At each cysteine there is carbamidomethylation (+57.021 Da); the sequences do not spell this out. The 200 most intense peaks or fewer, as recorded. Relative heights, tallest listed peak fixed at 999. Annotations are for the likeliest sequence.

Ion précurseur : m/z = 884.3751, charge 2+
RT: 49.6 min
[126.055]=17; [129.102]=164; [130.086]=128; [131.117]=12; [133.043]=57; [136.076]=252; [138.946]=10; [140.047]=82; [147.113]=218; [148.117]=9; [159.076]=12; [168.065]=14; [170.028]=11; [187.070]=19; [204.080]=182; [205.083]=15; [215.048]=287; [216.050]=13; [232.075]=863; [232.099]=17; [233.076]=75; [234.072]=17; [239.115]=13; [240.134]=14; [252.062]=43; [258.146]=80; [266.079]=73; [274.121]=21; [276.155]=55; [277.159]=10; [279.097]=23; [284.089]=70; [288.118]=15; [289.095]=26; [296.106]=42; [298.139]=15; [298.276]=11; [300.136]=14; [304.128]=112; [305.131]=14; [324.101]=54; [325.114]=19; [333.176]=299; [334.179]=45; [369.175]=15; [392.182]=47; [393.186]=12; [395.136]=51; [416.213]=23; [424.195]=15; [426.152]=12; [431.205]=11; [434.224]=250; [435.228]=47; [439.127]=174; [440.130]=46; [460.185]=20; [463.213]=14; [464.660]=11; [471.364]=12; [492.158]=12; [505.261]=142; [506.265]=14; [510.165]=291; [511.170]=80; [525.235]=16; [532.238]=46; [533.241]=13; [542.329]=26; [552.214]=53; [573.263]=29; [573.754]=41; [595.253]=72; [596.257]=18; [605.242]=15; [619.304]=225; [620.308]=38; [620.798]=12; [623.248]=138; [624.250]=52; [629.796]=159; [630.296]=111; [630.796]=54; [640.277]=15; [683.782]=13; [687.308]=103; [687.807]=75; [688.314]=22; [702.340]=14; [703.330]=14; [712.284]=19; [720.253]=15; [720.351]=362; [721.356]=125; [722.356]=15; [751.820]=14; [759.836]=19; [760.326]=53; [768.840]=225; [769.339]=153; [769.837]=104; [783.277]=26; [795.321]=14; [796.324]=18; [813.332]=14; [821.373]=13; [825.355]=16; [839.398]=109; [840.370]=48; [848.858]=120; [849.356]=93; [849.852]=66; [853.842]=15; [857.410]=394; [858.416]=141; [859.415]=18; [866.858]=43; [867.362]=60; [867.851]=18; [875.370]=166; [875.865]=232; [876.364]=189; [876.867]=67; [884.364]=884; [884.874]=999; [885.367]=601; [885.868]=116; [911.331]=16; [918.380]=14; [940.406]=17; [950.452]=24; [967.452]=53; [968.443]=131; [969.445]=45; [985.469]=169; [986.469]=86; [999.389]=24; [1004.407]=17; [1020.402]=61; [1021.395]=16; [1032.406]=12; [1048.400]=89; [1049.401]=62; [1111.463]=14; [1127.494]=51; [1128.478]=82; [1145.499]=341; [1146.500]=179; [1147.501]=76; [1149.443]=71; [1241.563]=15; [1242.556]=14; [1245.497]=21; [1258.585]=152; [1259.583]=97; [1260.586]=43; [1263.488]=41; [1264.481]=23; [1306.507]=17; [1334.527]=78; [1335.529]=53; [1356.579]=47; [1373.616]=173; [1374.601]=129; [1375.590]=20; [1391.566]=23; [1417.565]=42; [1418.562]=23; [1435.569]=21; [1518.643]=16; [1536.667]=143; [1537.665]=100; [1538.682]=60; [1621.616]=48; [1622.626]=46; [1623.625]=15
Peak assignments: {"147.113": "y_1", "276.155": "y_2", "333.176": "y_3", "434.224": "y_4", "505.261": "y_5", "619.304": "y_6", "720.351": "y_7", "857.410": "y_8", "985.469": "y_9", "1145.499": "y_10", "1258.585": "y_11", "629.796": "y_11²⁺", "1373.616": "y_12", "687.308": "y_12²⁺", "1536.667": "y_13", "768.840": "y_13²⁺", "848.858": "y_14²⁺", "232.075": "b_2", "395.136": "b_3", "510.165": "b_4", "623.248": "b_5", "783.277": "b_6", "911.331": "b_7", "1048.400": "b_8", "1149.443": "b_9", "1263.488": "b_10", "1334.527": "b_11", "1435.569": "b_12", "129.102": "y_1-H2O", "130.086": "y_1-NH3", "258.146": "y_2-H2O", "416.213": "y_4-H2O", "702.340": "y_7-H2O", "703.330": "y_7-NH3", "839.398": "y_8-H2O", "967.452": "y_9-H2O", "968.443": "y_9-NH3", "1127.494": "y_10-H2O", "1128.478": "y_10-NH3", "1241.563": "y_11-NH3", "1356.579": "y_12-NH3", "759.836": "y_13-H2O²⁺", "760.326": "y_13-NH3²⁺", "492.158": "b_4-H2O", "605.242": "b_5-H2O", "1417.565": "b_12-H2O", "204.080": "a_2", "595.253": "a_5", "1020.402": "a_8", "875.370": "prec-H2O²⁺", "875.865": "prec-NH3²⁺", "159.076": "int. TG", "187.070": "int. GE", "239.115": "int. HT", "274.121": "int. LC", "279.097": "int. YD", "288.118": "int. TGE", "289.095": "int. CQ", "296.106": "int. CY-CO", "324.101": "int. CY", "392.182": "int. YDL", "424.195": "int. HTNA", "426.152": "int. CQH", "439.127": "int. CYD", "552.214": "int. CYDL", "133.043": "imm. C(cam)", "136.076": "imm. Y", "148.117": "y_1 isotope", "205.083": "a_2 isotope", "233.076": "b_2 isotope", "277.159": "y_2 isotope", "334.179": "y_3 isotope", "393.186": "int. YDL isotope", "435.228": "y_4 isotope", "440.130": "int. CYD isotope", "506.265": "y_5 isotope", "511.170": "b_4 isotope", "596.257": "a_5 isotope", "620.308": "y_6 isotope", "624.250": "b_5 isotope", "630.296": "y_11²⁺ isotope", "630.796": "y_11²⁺ 2nd isotope", "687.807": "y_12²⁺ isotope", "688.314": "y_12²⁺ 2nd isotope", "721.356": "y_7 isotope", "722.356": "y_7 2nd isotope", "769.339": "y_13²⁺ isotope", "769.837": "y_13²⁺ 2nd isotope", "849.356": "y_14²⁺ isotope", "849.852": "y_14²⁺ 2nd isotope", "858.416": "y_8 isotope", "859.415": "y_8 2nd isotope", "876.364": "prec-NH3²⁺ isotope", "876.867": "prec-NH3²⁺ 2nd isotope", "969.445": "y_9-NH3 isotope", "986.469": "y_9 isotope", "1049.401": "b_8 isotope", "1146.500": "y_10 isotope", "1147.501": "y_10 2nd isotope", "1242.556": "y_11-NH3 isotope", "1259.583": "y_11 isotope", "1260.586": "y_11 2nd isotope", "1264.481": "b_10 isotope", "1335.529": "b_11 isotope", "1418.562": "b_12-H2O isotope", "1537.665": "y_13 isotope"}
Likeliest peptide: ACYDLCQHTNATGEK - very high
Modifications: only the fixed ones
Chemical formula: C71H110N22O27S2
Cleavages seen: 14 of 14
Source protein: Glycine--tRNA ligase (NEMVEDRAFT_v1g162025, A7RRU7)
Protein's organism: Nematostella vectensis

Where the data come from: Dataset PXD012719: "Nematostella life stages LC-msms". Organism(s): Nematostella vectensis. The digest was prepared with trypsin. Fragment spectra were generated by HCD and measured on Q Exactive.